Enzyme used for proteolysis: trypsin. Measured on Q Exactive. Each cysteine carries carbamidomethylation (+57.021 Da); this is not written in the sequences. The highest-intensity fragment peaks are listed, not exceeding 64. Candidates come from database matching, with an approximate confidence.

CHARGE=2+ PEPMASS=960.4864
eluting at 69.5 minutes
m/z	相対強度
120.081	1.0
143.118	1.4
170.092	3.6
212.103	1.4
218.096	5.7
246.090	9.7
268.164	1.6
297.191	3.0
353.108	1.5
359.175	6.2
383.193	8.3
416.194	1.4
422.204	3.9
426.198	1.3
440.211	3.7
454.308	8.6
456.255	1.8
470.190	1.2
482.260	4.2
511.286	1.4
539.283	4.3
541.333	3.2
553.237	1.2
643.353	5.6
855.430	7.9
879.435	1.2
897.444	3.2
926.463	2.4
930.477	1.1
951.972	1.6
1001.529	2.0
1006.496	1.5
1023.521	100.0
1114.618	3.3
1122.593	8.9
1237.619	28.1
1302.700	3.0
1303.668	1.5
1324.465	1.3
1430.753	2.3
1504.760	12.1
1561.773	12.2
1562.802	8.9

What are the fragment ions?
643.353 = y6, 855.430 = y8, 926.463 = y9, 1023.521 = y10, 1122.593 = y11, 1237.619 = y12, 1504.760 = y15, 1561.773 = y16, 246.090 = b2, 359.175 = b3, 416.194 = b4, 897.444 = b9, 1006.496 = y10-NH3, 553.237 = b6-NH3, 879.435 = b9-H2O, 218.096 = a2, 951.972 = parent-NH3++, 212.103 = internal GPG, 268.164 = internal IGP, 383.193 = internal PGID, 426.198 = internal PDVN, 482.260 = internal PGIDV

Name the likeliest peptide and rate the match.
1) NMIGPGIDVPAPDVNTGPR (0.99)

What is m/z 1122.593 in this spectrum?
Identity of m/z 1122.593: y11 - the last 11 residues (VPAPDVNTGPR), charge 1+.

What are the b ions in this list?
b2, b3, b4 and b9.

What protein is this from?
Glutamate dehydrogenase (bb8, Q9VCN3), residues 192 to 210.